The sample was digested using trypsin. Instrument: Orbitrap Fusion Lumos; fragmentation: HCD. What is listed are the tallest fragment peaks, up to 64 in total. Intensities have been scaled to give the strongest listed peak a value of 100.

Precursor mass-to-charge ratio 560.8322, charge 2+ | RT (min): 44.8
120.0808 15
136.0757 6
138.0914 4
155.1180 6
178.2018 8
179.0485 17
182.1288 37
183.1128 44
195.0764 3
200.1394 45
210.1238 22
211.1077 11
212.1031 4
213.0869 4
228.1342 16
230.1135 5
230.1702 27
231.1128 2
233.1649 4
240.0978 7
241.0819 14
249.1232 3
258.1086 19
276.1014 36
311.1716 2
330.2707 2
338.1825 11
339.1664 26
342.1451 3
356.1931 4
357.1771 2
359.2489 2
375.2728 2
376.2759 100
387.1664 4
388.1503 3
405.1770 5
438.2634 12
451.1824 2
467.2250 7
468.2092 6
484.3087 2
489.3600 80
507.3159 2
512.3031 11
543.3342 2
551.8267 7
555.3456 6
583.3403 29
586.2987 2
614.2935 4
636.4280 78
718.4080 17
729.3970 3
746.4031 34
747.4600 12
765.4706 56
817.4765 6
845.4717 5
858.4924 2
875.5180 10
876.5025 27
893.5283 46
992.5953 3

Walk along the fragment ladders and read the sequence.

From precursor m/z 560.8322 and charge 2+, the neutral mass comes to 1119.650 Da.

y ions in order from the C-terminus, measured from water plus a proton (19.018):
y1 376.2759: +357.2581 = K(+229.16)
y2 489.3600: +113.0841 = L/I
y3 636.4280: +147.0680 = F
y4 765.4706: +129.0426 = E
y5 893.5283: +128.0577 = Q
y6 992.5953: +99.0670 = V
The whole peptide (MH+) lies 128.06 above the last y ion, matching Q

Take a proton (1.007) as the start and read the b series from the N-terminus:
b2 228.1342: +227.1269 = possibly A + R, or L/I + N, or Q + V
b3 356.1931: +128.0589 = Q

For the matched peptide, QVQEFLK[TMT6plex], the calculated mass is 1119.649 Da. Telling L from I takes more than these masses.

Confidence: 99%
Fragment assignments:
F immonium	120.0808
a_2	200.1394
b_2-H2O	210.1238
b_2-NH3	211.1077
b_2	228.1342
QE-CO internal	230.1135
cleaved tag	230.1702
QE-H2O internal	240.0978
QE internal	258.1086
b_3-H2O	338.1825
b_3-NH3	339.1664
b_3	356.1931
VQE internal	357.1771
y_1-NH3	359.2489
y_1	376.2759
QEF-H2O internal	387.1664
QEF internal	405.1770
y_5-H2O++	438.2634
b_4-H2O	467.2250
b_4-NH3	468.2092
y_2	489.3600
precursor-H2O++	551.8267
b_5-H2O	614.2935
y_3	636.4280
y_4-H2O	747.4600
y_4	765.4706
y_5-H2O	875.5180
y_5-NH3	876.5025
y_5	893.5283
y_6	992.5953